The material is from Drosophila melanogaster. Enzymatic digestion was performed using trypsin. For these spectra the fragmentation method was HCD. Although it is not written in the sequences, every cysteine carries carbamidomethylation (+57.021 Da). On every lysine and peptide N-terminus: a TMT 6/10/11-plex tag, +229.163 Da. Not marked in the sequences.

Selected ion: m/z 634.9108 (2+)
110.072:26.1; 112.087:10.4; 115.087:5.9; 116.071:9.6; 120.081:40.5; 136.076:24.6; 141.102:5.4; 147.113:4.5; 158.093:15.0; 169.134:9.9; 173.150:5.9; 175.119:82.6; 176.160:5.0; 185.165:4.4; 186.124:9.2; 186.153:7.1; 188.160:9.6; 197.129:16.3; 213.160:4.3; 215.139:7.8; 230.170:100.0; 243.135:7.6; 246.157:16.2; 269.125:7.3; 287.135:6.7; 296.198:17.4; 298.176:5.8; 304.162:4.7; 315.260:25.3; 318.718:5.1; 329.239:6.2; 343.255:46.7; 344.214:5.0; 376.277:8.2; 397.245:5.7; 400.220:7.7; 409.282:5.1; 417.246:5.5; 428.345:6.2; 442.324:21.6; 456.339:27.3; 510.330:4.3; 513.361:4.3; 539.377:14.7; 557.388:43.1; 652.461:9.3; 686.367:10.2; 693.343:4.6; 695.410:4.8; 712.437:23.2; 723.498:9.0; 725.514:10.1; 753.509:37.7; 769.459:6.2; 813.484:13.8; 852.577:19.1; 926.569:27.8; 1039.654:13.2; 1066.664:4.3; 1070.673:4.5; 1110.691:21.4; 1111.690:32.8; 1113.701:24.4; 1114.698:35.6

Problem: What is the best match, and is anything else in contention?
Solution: LITPVVLQ(deam)R (99%)

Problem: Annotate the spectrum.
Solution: 175.12 (y1 +R), 304.16 (y2 +Q(deam)), 417.25 (y3 +L), 712.44 (y6 +PVV), 813.48 (y7 +T), 926.57 (y8 +I), 343.26 (b1 +L), 456.34 (b2 +I), 557.39 (b3 +T), 753.51 (b5 +PV), 852.58 (b6 +V), 158.09 (y1-NH3), 287.14 (y2-NH3), 400.22 (y3-NH3), 695.41 (y6-NH3), 539.38 (b3-H2O), 315.26 (a1), 428.35 (a2), 725.51 (a5), 169.13 (int(PV-CO)), 185.17 (int(VL-CO)), 197.13 (int(PV)), 213.16 (int(VL)), 215.14 (int(IT)), 243.14 (int(LQ(deam))), 296.20 (int(PVV)), 298.18 (int(TPV)), 397.25 (int(TPVV)), 409.28 (int(PVVL)), 112.09 (imm(R-NH3)), 230.17 (whole tag)

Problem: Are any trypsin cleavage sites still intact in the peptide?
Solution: No missed cleavages.